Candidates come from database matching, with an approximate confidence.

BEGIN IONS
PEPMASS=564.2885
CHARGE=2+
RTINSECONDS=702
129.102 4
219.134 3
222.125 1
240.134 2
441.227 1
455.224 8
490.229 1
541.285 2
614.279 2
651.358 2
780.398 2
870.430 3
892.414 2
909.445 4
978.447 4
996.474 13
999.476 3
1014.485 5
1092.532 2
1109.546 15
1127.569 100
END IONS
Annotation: 219.134 is y2, 614.279 is y5, 870.430 is y7, 999.476 is y8, 651.358 is b5, 780.398 is b6, 909.445 is b7, 455.224 is b7²⁺, 996.474 is b8, 240.134 is b2-H2O, 892.414 is b7-NH3, 490.229 is b8-NH3²⁺, 1127.569 is parent
Suggested sequence: KEKQHEESL (very strong)
Mods: none
Formula: C47H78N14O18
Calculated mass: 1126.5619 Da
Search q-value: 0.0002
From protein: Uveal autoantigen with coiled-coil domains and ankyrin repeats (UACA, Q9BZF9)
Neutral mass: 1126.562 Da
Residues the ladder does not order: K3-Q4

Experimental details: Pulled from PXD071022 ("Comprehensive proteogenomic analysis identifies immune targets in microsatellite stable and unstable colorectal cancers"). Source organism: Homo sapiens. Experimental condition: material: primary tumor tissue (large intestine); clinical group: colorectal adenocarcinoma; extract: HLA class I peptides (W6/32 immunoprecipitation). Measurement was carried out with no protease digestion. What were the spectra measured on? Orbitrap Ascend.